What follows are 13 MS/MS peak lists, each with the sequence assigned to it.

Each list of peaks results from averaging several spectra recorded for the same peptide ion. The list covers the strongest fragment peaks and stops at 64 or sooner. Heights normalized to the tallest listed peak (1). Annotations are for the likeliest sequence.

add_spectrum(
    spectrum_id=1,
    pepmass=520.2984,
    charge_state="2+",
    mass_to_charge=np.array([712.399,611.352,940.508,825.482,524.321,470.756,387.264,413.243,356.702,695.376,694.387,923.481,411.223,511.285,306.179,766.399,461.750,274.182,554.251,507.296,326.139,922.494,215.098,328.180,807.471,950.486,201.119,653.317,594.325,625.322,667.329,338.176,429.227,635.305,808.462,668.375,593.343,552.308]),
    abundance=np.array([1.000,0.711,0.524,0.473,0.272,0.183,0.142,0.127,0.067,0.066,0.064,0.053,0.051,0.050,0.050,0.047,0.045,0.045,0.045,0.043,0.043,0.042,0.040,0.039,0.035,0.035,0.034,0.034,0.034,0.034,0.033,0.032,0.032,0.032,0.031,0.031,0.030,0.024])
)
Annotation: 215.10 = b2 | 274.18 = y2 | 306.18 = y5^2 | 326.14 = int(TSH) | 328.18 = b3 | 338.18 = int(SHI) | 356.70 = y6^2 | 387.26 = y3 | 413.24 = y7^2 | 429.23 = b4 | 461.75 = y8-H2O^2 | 470.76 = y8^2 | 507.30 = y4-NH3 | 511.29 = parent-H2O^2 | 524.32 = y4 | 593.34 = y5-H2O | 594.33 = y5-NH3 | 611.35 = y5 | 625.32 = a6 | 635.31 = b6-H2O | 653.32 = b6 | 694.39 = y6-H2O | 695.38 = y6-NH3 | 712.40 = y6 | 766.40 = b7 | 807.47 = y7-H2O | 808.46 = y7-NH3 | 825.48 = y7 | 922.49 = y8-H2O | 923.48 = y8-NH3 | 940.51 = y8
Best match: VDLTSHIVR
Est. probability: 99%
Backbone bonds with an ion: 7 of 8

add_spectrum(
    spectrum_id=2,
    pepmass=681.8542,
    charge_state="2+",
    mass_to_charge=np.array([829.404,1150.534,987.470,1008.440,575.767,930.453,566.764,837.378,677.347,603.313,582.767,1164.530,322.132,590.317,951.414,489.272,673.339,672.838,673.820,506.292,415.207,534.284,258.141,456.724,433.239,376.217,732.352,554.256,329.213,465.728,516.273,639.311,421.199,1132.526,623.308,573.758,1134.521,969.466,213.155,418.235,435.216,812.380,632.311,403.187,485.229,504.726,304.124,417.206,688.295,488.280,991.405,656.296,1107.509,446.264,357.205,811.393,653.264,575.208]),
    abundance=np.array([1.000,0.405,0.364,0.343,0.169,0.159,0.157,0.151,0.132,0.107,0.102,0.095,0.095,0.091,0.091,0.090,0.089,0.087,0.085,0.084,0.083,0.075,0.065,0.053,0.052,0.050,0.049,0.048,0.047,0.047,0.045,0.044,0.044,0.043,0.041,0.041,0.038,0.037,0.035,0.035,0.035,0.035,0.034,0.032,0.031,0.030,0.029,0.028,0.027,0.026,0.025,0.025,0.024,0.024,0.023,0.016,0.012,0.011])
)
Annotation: 213.16 = b2 | 304.12 = int(YGT-H2O) | 322.13 = int(YGT) | 376.22 = b3 | 415.21 = y8^2 | 418.24 = y4 | 433.24 = b4 | 435.22 = int(IYGT) | 456.72 = y9-H2O^2 | 465.73 = y9^2 | 485.23 = y10-H2O^2 | 489.27 = y5 | 506.29 = a5 | 516.27 = b5-H2O | 534.28 = b5 | 566.76 = y11-H2O^2 | 575.77 = y11^2 | 603.31 = y6 | 623.31 = y12-H2O^2 | 632.31 = y12^2 | 672.84 = parent-H2O^2 | 673.34 = parent-NH3^2 | 732.35 = y7 | 811.39 = y8-H2O | 812.38 = y8-NH3 | 829.40 = y8 | 930.45 = y9 | 969.47 = y10-H2O | 987.47 = y10 | 1132.53 = y11-H2O | 1150.53 = y11
Best match: VIYGTPENATAAR
Est. probability: 99%
Backbone bonds with an ion: 9 of 12

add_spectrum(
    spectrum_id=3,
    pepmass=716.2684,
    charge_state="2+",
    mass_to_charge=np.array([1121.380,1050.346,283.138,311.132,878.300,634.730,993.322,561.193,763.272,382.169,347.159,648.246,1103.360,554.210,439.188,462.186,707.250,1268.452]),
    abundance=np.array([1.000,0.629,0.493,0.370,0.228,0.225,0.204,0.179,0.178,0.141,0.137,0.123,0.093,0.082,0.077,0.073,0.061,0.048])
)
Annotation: 283.14 = a2 | 311.13 = b2 | 347.16 = y3 | 382.17 = b3 | 439.19 = b4 | 462.19 = y4 | 554.21 = b5 | 561.19 = y11^2 | 634.73 = y12^2 | 648.25 = y6 | 707.25 = parent-H2O^2 | 763.27 = y7 | 878.30 = y8 | 993.32 = y9 | 1050.35 = y10 | 1103.36 = y11-H2O | 1121.38 = y11 | 1268.45 = y12
Best match: YFAGDDDDADGDR
Est. probability: 99%
Backbone bonds with an ion: 9 of 12

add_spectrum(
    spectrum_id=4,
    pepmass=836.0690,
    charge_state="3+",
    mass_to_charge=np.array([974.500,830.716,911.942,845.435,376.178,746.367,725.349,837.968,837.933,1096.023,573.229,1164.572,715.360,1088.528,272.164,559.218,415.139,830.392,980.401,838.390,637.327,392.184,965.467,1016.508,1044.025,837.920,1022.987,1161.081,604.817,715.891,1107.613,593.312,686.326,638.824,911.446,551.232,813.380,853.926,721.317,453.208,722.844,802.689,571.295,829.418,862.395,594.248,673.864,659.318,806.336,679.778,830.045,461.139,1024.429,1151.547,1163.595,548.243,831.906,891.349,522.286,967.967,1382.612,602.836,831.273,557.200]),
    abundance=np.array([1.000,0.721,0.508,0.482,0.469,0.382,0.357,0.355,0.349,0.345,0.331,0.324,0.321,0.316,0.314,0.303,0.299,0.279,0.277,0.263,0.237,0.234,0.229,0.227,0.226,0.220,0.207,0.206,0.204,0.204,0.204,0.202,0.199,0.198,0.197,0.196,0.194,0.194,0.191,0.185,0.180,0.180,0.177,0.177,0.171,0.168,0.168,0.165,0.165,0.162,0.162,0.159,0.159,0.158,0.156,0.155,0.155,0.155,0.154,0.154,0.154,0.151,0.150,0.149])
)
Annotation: 376.18 = int(FLD) | 522.29 = y4 | 573.23 = b4 | 593.31 = y5 | 637.33 = y11^2 | 686.33 = b5 | 715.36 = y13^2 | 830.05 = parent-H2O^3 | 830.39 = parent-NH3^3 | 830.72 = parent-NH3^3+i | 974.50 = y8 | 1022.99 = y18-H2O^2 | 1096.02 = y19^2 | 1151.55 = y20-H2O^2
Best match: WEQELDEFGVEGIPHFAFLDK
Est. probability: 90%
Backbone bonds with an ion: 8 of 20

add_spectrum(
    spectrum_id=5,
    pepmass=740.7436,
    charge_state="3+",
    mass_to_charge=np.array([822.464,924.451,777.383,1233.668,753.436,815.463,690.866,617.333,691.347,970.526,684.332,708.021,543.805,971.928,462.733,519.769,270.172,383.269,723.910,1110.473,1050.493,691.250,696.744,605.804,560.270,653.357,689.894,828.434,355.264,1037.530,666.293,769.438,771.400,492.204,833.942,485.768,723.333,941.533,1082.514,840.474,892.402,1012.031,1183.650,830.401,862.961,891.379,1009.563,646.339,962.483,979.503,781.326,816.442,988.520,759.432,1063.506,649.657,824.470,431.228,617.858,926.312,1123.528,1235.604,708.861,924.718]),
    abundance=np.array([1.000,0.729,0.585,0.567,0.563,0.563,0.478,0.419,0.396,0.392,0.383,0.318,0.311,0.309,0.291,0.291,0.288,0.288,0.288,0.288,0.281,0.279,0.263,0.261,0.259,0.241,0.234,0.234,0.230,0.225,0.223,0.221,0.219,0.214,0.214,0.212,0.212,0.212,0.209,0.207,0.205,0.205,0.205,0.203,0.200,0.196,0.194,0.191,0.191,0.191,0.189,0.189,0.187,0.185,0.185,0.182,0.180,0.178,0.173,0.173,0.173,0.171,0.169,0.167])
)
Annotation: 270.17 = b3 | 355.26 = a4 | 383.27 = b4 | 431.23 = int(SFPV) | 462.73 = y8^2 | 617.33 = y11^2 | 690.87 = y12^2 | 753.44 = b8 | 777.38 = y7 | 822.46 = b9-H2O | 840.47 = b9 | 862.96 = y16^2 | 924.45 = y8 | 1037.53 = y9 | 1183.65 = b12 | 1233.67 = y11
Best match: VVALLDAASFPVLFDTSLVDK
Est. probability: 90%
Backbone bonds with an ion: 9 of 20

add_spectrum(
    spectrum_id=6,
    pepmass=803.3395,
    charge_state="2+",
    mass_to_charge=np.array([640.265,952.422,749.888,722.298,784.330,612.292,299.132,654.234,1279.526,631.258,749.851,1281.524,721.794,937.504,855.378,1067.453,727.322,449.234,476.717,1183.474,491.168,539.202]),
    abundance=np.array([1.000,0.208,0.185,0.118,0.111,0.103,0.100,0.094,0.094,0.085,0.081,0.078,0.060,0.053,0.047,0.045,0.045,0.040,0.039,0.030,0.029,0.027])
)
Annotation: 299.13 = a2 | 449.23 = y3 | 476.72 = y8^2 | 491.17 = int(YPDD) | 539.20 = b4 | 612.29 = y4 | 631.26 = y11-H2O^2 | 640.27 = y11^2 | 654.23 = b5 | 721.79 = y12^2 | 727.32 = y5 | 784.33 = y6 | 855.38 = y7 | 952.42 = y8 | 1067.45 = y9 | 1279.53 = y11
Best match: YYPDDPAGDYHHR
Est. probability: 99%
Backbone bonds with an ion: 9 of 12
Protein: Beta-fructofuranosidase, cell wall isozyme (P49174)

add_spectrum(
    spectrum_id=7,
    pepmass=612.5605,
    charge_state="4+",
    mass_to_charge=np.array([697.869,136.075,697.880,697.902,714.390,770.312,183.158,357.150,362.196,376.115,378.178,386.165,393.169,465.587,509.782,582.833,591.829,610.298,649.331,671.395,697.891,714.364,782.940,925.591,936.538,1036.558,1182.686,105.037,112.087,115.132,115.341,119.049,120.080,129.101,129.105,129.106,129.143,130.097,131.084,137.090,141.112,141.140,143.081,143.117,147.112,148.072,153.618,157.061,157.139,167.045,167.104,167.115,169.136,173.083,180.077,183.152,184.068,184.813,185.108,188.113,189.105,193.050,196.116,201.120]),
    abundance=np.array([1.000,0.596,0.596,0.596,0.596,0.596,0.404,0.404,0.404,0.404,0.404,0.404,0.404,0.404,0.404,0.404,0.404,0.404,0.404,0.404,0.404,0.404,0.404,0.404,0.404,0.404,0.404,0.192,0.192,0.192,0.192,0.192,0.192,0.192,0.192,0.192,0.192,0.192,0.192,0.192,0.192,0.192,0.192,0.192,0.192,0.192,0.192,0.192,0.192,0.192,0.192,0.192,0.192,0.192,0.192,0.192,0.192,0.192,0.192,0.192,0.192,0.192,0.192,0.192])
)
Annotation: 112.09 = immonium R-NH3 | 129.10 = y1-H2O | 136.08 = immonium Y | 147.11 = y1 | 362.20 = y4 | 378.18 = b3 | 465.59 = y14^3 | 582.83 = y12-H2O^2 | 591.83 = y12^2 | 649.33 = y13^2 | 671.40 = y7 | 697.87 = y14^2 | 770.31 = b6 | 782.94 = y16^2 | 1182.69 = y12
Best match: YDVYNDLGLPDSGNPRPVLGGTK
Est. probability: 90%
Backbone bonds with an ion: 9 of 22

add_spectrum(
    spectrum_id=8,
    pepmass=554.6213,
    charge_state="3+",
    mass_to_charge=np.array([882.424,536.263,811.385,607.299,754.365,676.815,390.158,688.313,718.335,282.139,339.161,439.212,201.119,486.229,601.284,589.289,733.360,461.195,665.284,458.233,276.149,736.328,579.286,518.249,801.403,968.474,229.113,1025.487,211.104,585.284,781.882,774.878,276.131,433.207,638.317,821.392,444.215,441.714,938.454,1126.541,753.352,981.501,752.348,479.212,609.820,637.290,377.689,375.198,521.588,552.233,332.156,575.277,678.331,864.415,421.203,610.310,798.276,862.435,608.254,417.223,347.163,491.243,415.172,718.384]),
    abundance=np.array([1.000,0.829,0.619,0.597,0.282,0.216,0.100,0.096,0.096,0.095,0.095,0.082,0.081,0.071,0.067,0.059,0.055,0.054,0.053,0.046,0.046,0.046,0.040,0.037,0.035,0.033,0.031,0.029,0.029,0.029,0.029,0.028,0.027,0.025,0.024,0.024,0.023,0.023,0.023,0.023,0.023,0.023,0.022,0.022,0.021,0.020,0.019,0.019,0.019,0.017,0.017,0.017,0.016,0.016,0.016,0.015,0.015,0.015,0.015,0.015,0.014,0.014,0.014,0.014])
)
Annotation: 375.20 = y3 | 486.23 = y4-H2O | 521.59 = y14^3 | 601.28 = y5 | 676.82 = y12^2 | 688.31 = y6 | 733.36 = y13^2 | 781.88 = y14^2 | 801.40 = y7 | 938.45 = y8 | 1025.49 = y9 | 1126.54 = y10
Best match: VPLPETSHLSPEEAR
Est. probability: 90%
Backbone bonds with an ion: 10 of 14

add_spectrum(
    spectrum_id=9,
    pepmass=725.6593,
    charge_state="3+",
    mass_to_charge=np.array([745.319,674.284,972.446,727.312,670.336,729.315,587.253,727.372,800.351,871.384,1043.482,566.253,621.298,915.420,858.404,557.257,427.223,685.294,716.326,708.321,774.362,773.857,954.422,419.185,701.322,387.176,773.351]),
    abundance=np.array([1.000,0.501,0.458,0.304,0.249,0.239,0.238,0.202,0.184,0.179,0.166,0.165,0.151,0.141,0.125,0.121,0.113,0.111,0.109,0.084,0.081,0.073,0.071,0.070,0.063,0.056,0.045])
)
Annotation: 419.19 = b4 | 427.22 = y4 | 566.25 = b5 | 587.25 = y5 | 621.30 = int(PAFYAA) | 674.28 = y6 | 701.32 = a6 | 727.31 = y7-H2O | 729.32 = b6 | 745.32 = y7 | 800.35 = b7 | 858.40 = y8 | 871.38 = b8 | 915.42 = y9 | 954.42 = y10-H2O | 972.45 = y10 | 1043.48 = y11
Best match: YSPAFYAAC[+57.0215]TAGGIASC[+57.0215]GLTH
Est. probability: 99%
Backbone bonds with an ion: 13 of 20

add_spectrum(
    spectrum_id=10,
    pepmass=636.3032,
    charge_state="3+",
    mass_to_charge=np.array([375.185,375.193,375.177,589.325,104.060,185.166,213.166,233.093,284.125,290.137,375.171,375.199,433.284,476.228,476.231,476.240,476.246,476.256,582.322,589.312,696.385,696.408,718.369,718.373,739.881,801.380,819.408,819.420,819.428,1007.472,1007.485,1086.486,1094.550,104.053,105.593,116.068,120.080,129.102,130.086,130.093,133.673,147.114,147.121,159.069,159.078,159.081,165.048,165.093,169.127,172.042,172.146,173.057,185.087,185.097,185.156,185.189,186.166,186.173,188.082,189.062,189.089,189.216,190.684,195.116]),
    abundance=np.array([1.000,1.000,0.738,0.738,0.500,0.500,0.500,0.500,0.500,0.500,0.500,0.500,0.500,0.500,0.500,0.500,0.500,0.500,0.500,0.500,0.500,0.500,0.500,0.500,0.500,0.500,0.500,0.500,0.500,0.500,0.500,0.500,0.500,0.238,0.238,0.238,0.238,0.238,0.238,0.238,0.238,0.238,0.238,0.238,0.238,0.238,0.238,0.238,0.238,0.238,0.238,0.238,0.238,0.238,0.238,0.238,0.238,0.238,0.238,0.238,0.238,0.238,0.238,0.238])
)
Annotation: 104.05 = immonium M | 129.10 = y1-H2O | 130.09 = y1-NH3 | 147.11 = y1 | 185.17 = a2 | 213.17 = b2 | 284.13 = int(PDA) | 375.19 = y3 | 476.23 = y4 | 589.33 = y5 | 718.37 = y6 | 801.38 = y7-H2O | 819.41 = y7 | 1007.47 = y9
Best match: VLSEPDATSGMTELTP[+15.9949]DK
Est. probability: 90%
Backbone bonds with an ion: 8 of 17

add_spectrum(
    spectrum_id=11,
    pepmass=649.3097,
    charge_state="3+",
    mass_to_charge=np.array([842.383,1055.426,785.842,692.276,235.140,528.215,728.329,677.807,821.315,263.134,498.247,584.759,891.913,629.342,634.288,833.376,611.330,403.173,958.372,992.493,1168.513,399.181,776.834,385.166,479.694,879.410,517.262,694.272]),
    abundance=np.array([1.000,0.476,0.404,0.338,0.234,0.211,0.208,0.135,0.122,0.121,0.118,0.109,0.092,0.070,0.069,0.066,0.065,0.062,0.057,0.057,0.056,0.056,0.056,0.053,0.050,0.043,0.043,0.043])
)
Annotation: 235.14 = a2 | 263.13 = b2 | 403.17 = int(DTSV) | 479.69 = y7^2 | 528.22 = y8^2 | 584.76 = y9^2 | 634.29 = y10^2 | 677.81 = y11^2 | 692.28 = y5 | 728.33 = y12^2 | 776.83 = y13-H2O^2 | 785.84 = y13^2 | 821.32 = y6 | 833.38 = y14-H2O^2 | 842.38 = y14^2 | 891.91 = y15^2 | 958.37 = y7 | 1055.43 = y8 | 1168.51 = y9
Best match: YVLDTSVLPHEPEC[+57.0215]MR
Est. probability: 99%
Backbone bonds with an ion: 11 of 15

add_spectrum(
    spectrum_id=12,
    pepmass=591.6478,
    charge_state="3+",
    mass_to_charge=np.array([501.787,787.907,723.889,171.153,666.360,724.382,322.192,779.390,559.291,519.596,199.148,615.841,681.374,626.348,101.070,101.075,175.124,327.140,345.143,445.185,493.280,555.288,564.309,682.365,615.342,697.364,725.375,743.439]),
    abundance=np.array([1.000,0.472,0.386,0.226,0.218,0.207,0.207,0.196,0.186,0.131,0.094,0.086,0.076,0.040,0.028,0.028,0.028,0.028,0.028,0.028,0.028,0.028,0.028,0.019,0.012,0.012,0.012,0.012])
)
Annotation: 101.07 = immonium Q | 171.15 = a2 | 175.12 = y1 | 199.15 = b2 | 322.19 = y2 | 327.14 = int(DPN) | 345.14 = int(QDT) | 493.28 = y8-NH3^2 | 501.79 = y8^2 | 559.29 = y9^2 | 564.31 = y4 | 615.84 = y10^2 | 666.36 = y11^2 | 681.37 = int(PNARIE) | 723.89 = y12^2 | 724.38 = y12^2+i | 779.39 = y13-NH3^2 | 787.91 = y13^2
Best match: VVQDTIDPNARIEFR
Est. probability: 99%
Backbone bonds with an ion: 9 of 14

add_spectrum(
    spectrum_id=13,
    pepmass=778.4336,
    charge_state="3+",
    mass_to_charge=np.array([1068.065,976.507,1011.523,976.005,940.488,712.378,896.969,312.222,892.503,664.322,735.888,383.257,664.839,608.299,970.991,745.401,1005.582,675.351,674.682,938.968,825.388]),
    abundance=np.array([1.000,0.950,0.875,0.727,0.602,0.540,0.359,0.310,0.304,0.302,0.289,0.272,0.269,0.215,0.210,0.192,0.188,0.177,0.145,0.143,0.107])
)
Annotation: 312.22 = b3 | 383.26 = b4 | 608.30 = b12^2 | 664.84 = b13^2 | 674.68 = y19^3 | 712.38 = b14-H2O^2 | 745.40 = y21^3 | 892.50 = y8 | 896.97 = y16^2 | 940.49 = y17^2 | 976.01 = y18^2 | 976.51 = y18^2+i | 1005.58 = y9 | 1011.52 = y19^2 | 1068.07 = y20^2
Best match: VVLAASGVDHEHLLGYADLLLK
Est. probability: 90%
Backbone bonds with an ion: 9 of 21

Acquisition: Sample from Zea mays. MS2 fragmentation method: CID.